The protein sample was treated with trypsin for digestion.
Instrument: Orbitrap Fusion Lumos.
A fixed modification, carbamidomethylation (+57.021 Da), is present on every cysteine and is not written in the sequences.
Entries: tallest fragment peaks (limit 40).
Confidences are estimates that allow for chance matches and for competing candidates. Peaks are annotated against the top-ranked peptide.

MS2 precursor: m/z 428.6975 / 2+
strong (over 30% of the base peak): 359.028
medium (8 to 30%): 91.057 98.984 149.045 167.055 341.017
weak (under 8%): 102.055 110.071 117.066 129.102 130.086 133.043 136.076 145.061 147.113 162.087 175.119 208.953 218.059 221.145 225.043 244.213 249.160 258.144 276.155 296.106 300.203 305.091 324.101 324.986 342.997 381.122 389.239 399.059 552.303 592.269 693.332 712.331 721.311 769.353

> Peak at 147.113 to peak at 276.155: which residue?
The spacing comes out at 129.042. That corresponds to glutamate (E), residue mass 129.043.

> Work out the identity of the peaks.
136.08 imm(Y) | 117.07 a2 | 147.11 y1 | 133.04 imm(C(cam)) | 552.30 y4 | 145.06 b2 | 129.10 y1-H2O | 769.35 y6 | 712.33 y5 | 276.16 y2 | 258.14 y2-H2O | 305.09 b3 | 389.24 y3 | 130.09 y1-NH3 | 102.06 imm(E)

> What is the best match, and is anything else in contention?
1. SGCYIEK - 99%

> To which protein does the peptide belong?
Phospholipase B-like (EHI_114320, C4M8M7), residues 19 to 25.

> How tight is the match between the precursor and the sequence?
The expected m/z is 428.6971, making the error +0.9 ppm.

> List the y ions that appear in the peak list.
y1, y2, y3, y4, y5 and y6.